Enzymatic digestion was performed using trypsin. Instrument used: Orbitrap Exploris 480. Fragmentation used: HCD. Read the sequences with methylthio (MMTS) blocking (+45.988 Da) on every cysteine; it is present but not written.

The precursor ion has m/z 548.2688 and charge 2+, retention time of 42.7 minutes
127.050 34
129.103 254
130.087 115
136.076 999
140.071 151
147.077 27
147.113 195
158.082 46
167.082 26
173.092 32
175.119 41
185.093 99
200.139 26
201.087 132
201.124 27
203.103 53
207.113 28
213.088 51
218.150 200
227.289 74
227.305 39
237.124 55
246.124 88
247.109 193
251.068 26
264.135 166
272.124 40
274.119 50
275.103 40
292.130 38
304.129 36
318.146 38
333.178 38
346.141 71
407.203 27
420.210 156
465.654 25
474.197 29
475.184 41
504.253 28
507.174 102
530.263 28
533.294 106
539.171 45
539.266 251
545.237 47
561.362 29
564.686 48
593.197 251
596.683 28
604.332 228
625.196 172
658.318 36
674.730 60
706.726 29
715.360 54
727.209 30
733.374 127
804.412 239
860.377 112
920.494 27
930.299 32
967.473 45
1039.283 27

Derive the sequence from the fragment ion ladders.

The neutral mass of the precursor (m/z 548.2688, 2+) is 1094.523 Da.

We read the y series from the C-terminus, starting from water plus a proton (19.018):
y1 147.113: +128.095 = K
y2 218.150: +71.037 = A
y3 333.178: +115.028 = D
y4 420.210: +87.032 = S
y5 533.294: +113.084 = L/I
y6 604.332: +71.038 = A
y7 733.374: +129.042 = E
y8 804.412: +71.038 = A
y9 967.473: +163.061 = Y
Interval from the last y ion to the full peptide (MH+): 128.06 = Q

The match is QYAEALSDAK (calculated mass 1094.524 Da). Note that the steps do not separate L from I.

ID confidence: secure, 99%
Peak annotations: [(147.113, "y(1)"), (218.150, "y(2)"), (333.178, "y(3)"), (420.210, "y(4)"), (533.294, "y(5)"), (604.332, "y(6)"), (733.374, "y(7)"), (804.412, "y(8)"), (967.473, "y(9)"), (292.130, "b(2)"), (129.103, "y(1)-H2O"), (130.087, "y(1)-NH3"), (200.139, "y(2)-H2O"), (201.124, "y(2)-NH3"), (715.360, "y(7)-H2O"), (274.119, "b(2)-H2O"), (275.103, "b(2)-NH3"), (346.141, "b(3)-NH3"), (474.197, "b(4)-H2O"), (475.184, "b(4)-NH3"), (545.237, "b(5)-H2O"), (658.318, "b(6)-H2O"), (860.377, "b(8)-H2O"), (264.135, "a(2)"), (539.266, "prec-H2O^2"), (173.092, "int(AE-CO)"), (201.087, "int(AE)"), (272.124, "int(AEA)"), (136.076, "immonium Y")]